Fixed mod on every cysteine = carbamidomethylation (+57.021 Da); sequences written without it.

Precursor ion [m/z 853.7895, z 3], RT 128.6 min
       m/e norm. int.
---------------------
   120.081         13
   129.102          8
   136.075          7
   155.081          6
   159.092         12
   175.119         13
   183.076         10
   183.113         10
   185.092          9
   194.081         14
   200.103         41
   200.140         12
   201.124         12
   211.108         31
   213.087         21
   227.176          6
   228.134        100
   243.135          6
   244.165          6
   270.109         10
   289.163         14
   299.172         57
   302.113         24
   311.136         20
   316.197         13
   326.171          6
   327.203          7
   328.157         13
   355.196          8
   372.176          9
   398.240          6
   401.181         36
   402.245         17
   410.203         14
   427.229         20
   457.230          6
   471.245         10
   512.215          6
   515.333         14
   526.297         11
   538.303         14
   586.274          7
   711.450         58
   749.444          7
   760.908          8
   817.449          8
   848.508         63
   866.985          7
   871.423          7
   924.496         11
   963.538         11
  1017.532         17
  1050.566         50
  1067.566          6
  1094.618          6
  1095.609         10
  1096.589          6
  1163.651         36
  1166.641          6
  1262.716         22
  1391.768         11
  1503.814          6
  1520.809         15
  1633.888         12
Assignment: VQAQVWDVLEEVISDHPVLLNR, probability 99%
Calculated mass: 2558.3493 Da; Error: -1.0 ppm; Matched intensity: 76%; Bonds covered: 19 of 21; Neutral mass: 2558.347 Da; Order not fixed by the main ion series: V1-Q2, P17-V18
Explained peaks:
175.119: y1
289.163: y2
402.245: y3
515.333: y4
711.450: y6
848.508: y7
963.538: y8
1050.566: y9
1163.651: y10
1262.716: y11
1391.768: y12
1520.809: y13
760.908: y13^2+
1633.888: y14
817.449: y14^2+
866.985: y15^2+
924.496: y16^2+
1017.532: y17^2+
228.134: b2
299.172: b3
427.229: b4
526.297: b5
211.108: b2-NH3
410.203: b4-NH3
200.140: a2
183.113: int. IS-H2O
200.103: int. QA
201.124: int. IS
227.176: int. LL
243.135: int. LE
302.113: int. WD
372.176: int. LEE
401.181: int. VWD
457.230: int. DVLE
471.245: int. VLEE
159.092: imm W

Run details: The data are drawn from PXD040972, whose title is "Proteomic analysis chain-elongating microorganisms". Sample details: organism: Clostridium kluyveri-dominated enrichment culture; material: cell pellet; medium: mineral medium. The protease here was trypsin. The peptide ions were fragmented by HCD; the mass spectrometer was Q Exactive.